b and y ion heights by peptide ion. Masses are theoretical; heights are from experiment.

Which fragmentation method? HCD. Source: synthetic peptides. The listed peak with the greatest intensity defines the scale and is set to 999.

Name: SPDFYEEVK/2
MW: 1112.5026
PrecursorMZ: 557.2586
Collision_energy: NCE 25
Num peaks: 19
147.113 102 y1+
185.092 223 b2+
246.181 176 y2+
300.119 201 b3+
334.169 3 y5++
375.224 38 y3+
407.703 7 y6++
447.187 88 b4+
465.216 28 y7++
504.266 100 y4+
513.743 999 y8++
610.251 29 b5+
667.330 313 y5+
739.293 24 b6+
814.398 219 y6+
868.336 72 b7+
929.425 447 y7+
967.404 28 b8+
1026.478 32 y8+

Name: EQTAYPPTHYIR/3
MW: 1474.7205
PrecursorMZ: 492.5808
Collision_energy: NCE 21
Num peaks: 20
175.119 4 y1+
258.108 48 b2+
288.203 3 y2+
294.666 6 y4++
345.190 2 y5++
359.156 6 b3+
393.716 40 y6++
430.193 3 b4+
442.243 999 y7++
451.266 7 y3+
523.775 408 y8++
559.293 105 y9++
588.325 6 y4+
593.257 3 b5+
609.817 304 y10++
673.846 1 y11++
689.373 6 y5+
786.426 45 y6+
883.478 41 y7+
1046.542 3 y8+

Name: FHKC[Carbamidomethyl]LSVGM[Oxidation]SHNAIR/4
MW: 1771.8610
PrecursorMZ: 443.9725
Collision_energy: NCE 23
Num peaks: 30
175.119 71 y1+
285.135 213 b2+
287.134 48 b4++
288.203 31 y2+
301.148 21 y8+++
305.675 34 y5++
334.171 52 y9+++
343.676 212 b5++
349.191 52 y6++
359.240 84 y3+
387.192 162 b6++
413.230 25 b3+
434.202 73 b11+++
436.726 163 b7++
451.219 999 y8++
472.217 46 b12+++
473.283 209 y4+
495.896 21 b13+++
496.919 529 y13+++
500.753 597 y9++
542.605 664 y14+++
544.269 817 y10++
573.260 52 b4+
600.811 95 y11++
610.342 31 y5+
680.827 27 y12++
686.344 48 b5+
697.374 42 y6+
773.376 35 b6+
901.431 35 y8+